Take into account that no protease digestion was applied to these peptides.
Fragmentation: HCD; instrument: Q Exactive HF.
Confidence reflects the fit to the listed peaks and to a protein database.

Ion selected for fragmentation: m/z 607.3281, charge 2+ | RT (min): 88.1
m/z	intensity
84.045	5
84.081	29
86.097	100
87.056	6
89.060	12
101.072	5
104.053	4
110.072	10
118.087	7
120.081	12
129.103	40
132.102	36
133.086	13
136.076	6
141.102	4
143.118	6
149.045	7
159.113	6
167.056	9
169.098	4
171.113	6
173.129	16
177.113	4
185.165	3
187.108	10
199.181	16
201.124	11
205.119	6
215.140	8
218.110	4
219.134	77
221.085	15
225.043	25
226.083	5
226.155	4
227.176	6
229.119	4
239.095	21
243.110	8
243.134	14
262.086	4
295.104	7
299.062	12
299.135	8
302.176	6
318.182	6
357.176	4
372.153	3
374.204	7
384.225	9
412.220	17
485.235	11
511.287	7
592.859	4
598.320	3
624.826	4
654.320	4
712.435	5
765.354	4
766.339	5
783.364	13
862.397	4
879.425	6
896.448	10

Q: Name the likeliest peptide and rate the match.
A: LENQPSNIVSL
Certainty: 0.99

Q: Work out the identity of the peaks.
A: {"84.045": "immonium E-H2O", "86.097": "immonium L/I", "87.056": "immonium N", "101.072": "immonium Q", "132.102": "y1", "159.113": "int(VS-CO)", "169.098": "int(VS-H2O)", "187.108": "int(VS)", "201.124": "y2-H2O", "215.140": "a2", "219.134": "y2", "243.110": "int(NQ)", "243.134": "b2", "299.135": "int(PSN)", "357.176": "b3", "372.153": "int(ENQ)", "412.220": "int(PSNI)", "485.235": "b4", "511.287": "int(PSNIV)", "598.320": "p-H2O++", "765.354": "b7-H2O", "766.339": "b7-NH3", "783.364": "b7", "879.425": "b8-NH3", "896.448": "b8"}

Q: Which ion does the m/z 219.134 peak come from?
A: Peak m/z 219.134 -> y2: the last 2 residues (SL), charge 1+.

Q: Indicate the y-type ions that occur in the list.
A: y1 and y2.

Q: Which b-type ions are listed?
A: b2, b3, b4, b7 and b8.